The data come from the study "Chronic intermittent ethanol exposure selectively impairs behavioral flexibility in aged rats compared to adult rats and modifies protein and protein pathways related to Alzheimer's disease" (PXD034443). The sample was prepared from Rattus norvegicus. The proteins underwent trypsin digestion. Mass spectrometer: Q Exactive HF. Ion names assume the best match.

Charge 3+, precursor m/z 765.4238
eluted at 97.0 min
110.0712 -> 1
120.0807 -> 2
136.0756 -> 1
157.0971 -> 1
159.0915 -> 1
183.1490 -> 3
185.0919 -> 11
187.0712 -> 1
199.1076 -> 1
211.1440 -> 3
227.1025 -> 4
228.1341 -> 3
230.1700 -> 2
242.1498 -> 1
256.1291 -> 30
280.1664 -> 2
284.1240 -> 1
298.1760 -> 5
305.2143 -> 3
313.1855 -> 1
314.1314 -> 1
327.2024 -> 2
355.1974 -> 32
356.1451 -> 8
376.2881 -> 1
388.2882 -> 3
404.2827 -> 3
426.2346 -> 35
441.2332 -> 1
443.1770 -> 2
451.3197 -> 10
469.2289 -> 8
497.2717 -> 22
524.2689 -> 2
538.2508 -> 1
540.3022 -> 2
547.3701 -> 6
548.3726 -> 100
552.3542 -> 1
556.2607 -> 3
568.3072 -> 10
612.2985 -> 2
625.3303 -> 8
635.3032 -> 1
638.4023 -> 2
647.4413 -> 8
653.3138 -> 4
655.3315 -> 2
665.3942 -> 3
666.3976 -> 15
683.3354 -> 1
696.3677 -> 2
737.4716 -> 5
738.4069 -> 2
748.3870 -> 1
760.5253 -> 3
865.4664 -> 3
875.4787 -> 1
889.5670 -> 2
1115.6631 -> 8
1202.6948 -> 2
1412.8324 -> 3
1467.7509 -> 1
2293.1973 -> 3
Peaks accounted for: a2 = 157.10; internal PL-CO = 183.15; b2 = 185.09; internal GE = 187.07; internal EP-CO = 199.11; internal PL = 211.14; internal EP = 227.10; a3 = 228.13; internal AAV = 242.15; b3 = 256.13; internal PLS-H2O = 280.17; internal GEP = 284.12; internal PLS = 298.18; whole tag = 305.21; internal AAVA = 313.19; a4 = 327.20; b4 = 355.20; internal PEE = 356.15; b5 = 426.23; internal SPEE = 443.18; y1 = 451.32; internal PEEL = 469.23; b6 = 497.27; internal PLSPE = 524.27; y2 = 548.37; b7 = 568.31; b8 = 625.33; y3 = 647.44; internal PLSPEE = 653.31; b9 = 696.37; y4 = 760.53; y5 = 889.57; y7 = 1115.66; y8 = 1202.69; y10 = 1412.83
Candidate: [+42.0106]-AAAVAAAGAGEPLSPEELVPK[+304.2071]
Confidence: confident
PTMs: acetylation on the N-terminus and a TMTpro tag on K21
Elemental formula: C96[13C]7H169N23[15N]2O33
Theoretical neutral mass: 2293.2490 Da
Cleavages seen: 16 of 20
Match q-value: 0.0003
Precursor neutral mass: 2293.250 Da
Order not shown by the fragments: A1-A2, G10-E11, P12-L13, P15-E16